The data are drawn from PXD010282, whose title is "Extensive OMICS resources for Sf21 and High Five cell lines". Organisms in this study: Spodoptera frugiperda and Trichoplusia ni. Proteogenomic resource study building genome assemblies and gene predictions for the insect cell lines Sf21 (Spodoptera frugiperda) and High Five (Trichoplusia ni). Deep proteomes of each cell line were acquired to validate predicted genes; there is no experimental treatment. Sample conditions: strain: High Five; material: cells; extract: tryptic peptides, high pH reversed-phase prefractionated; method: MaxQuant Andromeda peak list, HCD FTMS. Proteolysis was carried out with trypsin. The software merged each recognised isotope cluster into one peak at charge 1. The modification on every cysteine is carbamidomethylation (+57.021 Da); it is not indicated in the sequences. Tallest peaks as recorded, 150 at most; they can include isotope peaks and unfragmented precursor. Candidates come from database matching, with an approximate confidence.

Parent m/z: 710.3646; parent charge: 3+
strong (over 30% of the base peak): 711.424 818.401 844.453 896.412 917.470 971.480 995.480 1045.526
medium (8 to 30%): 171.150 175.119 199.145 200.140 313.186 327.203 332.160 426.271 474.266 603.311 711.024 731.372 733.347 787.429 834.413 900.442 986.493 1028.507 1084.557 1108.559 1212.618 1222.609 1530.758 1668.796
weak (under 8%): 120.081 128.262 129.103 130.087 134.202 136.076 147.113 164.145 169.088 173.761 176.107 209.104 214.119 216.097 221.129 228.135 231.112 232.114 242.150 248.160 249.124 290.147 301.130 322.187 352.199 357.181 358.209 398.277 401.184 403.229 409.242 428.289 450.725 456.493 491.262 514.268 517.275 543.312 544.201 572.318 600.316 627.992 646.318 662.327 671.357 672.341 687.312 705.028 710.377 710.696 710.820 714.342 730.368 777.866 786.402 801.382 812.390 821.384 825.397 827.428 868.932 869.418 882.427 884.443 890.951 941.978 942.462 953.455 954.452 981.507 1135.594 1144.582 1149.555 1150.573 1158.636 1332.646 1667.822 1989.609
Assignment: KVTVDNENAIQVSQEALDR
Probability: 99%
Mods: none
Precursor mass error: -1.9 ppm
Share of listed intensity explained: 41%
Cleavages seen: 14 of 18
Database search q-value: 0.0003
Stretches of unproven order: K1-V4, N6-E7
Assignments:
- 175.119: y1
- 290.147: y2
- 403.229: y3
- 474.266: y4
- 603.311: y5
- 731.372: y6
- 818.401: y7
- 917.470: y8
- 1045.526: y9
- 672.341: y12(2+)
- 428.289: b4
- 543.312: b5
- 786.402: b7
- 900.442: b8
- 450.725: b8(2+)
- 971.480: b9
- 1084.557: b10
- 1212.618: b11
- 714.342: y6-17
- 357.181: y6-18(2+)
- 801.382: y7-17
- 1028.507: y9-17
- 514.268: y9-18(2+)
- 942.462: y17-18(2+)
- 882.427: b8-18
- 953.455: b9-18
- 954.452: b9-17
- 200.140: internal QV-28
- 216.097: internal SQ
- 228.135: internal QV
- 242.150: internal IQ
- 313.186: internal AIQ